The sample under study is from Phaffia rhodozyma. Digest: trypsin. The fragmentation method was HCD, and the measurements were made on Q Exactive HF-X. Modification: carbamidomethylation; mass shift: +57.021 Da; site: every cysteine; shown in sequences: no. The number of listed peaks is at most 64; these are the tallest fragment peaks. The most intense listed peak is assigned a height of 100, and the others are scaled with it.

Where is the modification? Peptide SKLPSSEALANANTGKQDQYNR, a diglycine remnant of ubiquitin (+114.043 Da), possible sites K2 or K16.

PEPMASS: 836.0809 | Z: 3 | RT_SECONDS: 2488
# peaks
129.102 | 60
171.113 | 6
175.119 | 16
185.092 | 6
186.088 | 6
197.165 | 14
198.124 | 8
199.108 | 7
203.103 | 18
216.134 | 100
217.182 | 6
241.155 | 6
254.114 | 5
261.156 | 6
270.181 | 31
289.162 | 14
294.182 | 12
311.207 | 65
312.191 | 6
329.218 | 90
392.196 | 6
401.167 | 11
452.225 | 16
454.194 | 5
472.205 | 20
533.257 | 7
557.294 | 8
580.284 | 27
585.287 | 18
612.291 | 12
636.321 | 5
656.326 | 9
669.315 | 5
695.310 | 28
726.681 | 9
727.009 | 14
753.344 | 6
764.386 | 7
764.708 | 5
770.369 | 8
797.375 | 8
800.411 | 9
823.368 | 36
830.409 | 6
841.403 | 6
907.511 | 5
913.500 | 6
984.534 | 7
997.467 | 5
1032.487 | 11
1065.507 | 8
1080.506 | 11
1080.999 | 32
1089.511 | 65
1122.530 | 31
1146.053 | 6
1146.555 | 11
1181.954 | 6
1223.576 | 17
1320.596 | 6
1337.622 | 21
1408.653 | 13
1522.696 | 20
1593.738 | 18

Site = K16; peptide = SKLPSSEALANANTGK[+114.0429]QDQYNR. K16 accounts for b2 at 216.134, b3 at 329.218 and y19^2+ at 1089.511, which K2 cannot do.

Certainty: 99%
Annotation: 216.134 is b2; 329.218 is b3; 311.207 is b3-H2O; 1089.511 is y19^2+; 823.368 is y6; 1080.999 is y19-NH3^2+; 1122.530 is y8; 695.310 is y5; 580.284 is y4; 1337.622 is y10; 1522.696 is y12; 472.205 is int PSSEA; 585.287 is int PSSEAL; 1593.738 is y13; 1223.576 is y9; 452.225 is y3; 175.119 is y1; 727.009 is y19^3+ 13C; 289.162 is y2; 1408.653 is y11; 612.291 is y9^2+; 1080.506 is y19-H2O^2+; 1146.555 is y20^2+ 13C; 401.167 is int PSSE; 800.411 is b8; 726.681 is y19^3+; 797.375 is y13^2+; 198.124 is b2-H2O; 1065.507 is y7; 199.108 is b2-NH3; 984.534 is b10; 533.257 is y7^2+; 392.196 is b8-NH3^2+; 913.500 is b9; 185.092 is int PS; 312.191 is b3-NH3; 830.409 is prec-NH3^3+; 1146.053 is y20^2+; 186.088 is int AN; 1320.596 is y10-NH3; 753.344 is y12-NH3^2+; 669.315 is y10^2+; 997.467 is y17^2+